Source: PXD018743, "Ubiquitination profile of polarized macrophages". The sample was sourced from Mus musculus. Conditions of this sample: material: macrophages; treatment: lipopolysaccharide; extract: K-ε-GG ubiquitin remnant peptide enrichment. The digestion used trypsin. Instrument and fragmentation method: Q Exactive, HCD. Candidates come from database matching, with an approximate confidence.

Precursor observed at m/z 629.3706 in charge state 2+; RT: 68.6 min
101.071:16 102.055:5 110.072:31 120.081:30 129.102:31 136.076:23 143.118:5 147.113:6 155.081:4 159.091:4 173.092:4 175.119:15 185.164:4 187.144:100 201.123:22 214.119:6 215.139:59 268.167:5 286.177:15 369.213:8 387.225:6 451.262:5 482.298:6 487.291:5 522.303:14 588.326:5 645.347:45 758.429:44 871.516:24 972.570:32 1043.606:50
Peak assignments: 175.119 y1 | 451.262 y3 | 588.326 y4 | 645.347 y5 | 758.429 y6 | 871.516 y7 | 972.570 y8 | 1043.606 y9 | 522.303 y9++ | 215.139 b2 | 286.177 b3 | 387.225 b4 | 268.167 b3-H2O | 369.213 b4-H2O | 482.298 b5-H2O | 187.144 a2 | 155.081 internal AT-H2O | 173.092 internal AT | 110.072 immonium H | 136.076 immonium Y
Matches:
1. TLATLIGHLYR (prob. 99%)
PTMs: none; Precursor error: +2.0 ppm; Taxon: Mus musculus; Measured neutral mass: 1256.727 Da; Residues the ladder does not order: T1-L2, L9-Y10